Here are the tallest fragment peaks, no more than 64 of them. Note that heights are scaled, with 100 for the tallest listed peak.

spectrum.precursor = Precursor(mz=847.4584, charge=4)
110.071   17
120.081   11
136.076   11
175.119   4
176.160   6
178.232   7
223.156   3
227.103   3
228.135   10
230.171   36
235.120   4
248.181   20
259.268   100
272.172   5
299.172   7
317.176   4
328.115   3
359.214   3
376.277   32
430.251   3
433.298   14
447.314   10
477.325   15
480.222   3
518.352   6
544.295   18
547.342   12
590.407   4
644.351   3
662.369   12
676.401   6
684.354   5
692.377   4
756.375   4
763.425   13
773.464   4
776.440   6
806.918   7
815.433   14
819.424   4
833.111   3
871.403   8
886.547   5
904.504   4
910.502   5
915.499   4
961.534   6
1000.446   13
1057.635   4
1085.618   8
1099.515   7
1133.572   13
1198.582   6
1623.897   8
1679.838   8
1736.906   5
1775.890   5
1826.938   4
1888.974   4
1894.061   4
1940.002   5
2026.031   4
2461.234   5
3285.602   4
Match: [TMT6plex]-AADTVIN[Deamidated]GVARPIDIGQVNGQYFINIAGGGR (toss-up, 50%)
What each peak is: 175.119 (y1 +R), 644.351 (y7), 904.504 (y9 +FI), 915.499 (b7), 1623.897 (b14), 961.534 (b17++ +IGQ), 120.081 (immonium F), 136.076 (immonium Y), 230.171 (cleaved tag)

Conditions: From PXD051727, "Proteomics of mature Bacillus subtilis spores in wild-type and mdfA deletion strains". The sample is from Bacillus subtilis PY79. Sample details: strain: PY79; material: mature spores; extract: high pH reversed-phase peptide fraction; fraction: 4. The digesting enzyme was trypsin. The mass spectrometer used for acquisition was Orbitrap Fusion.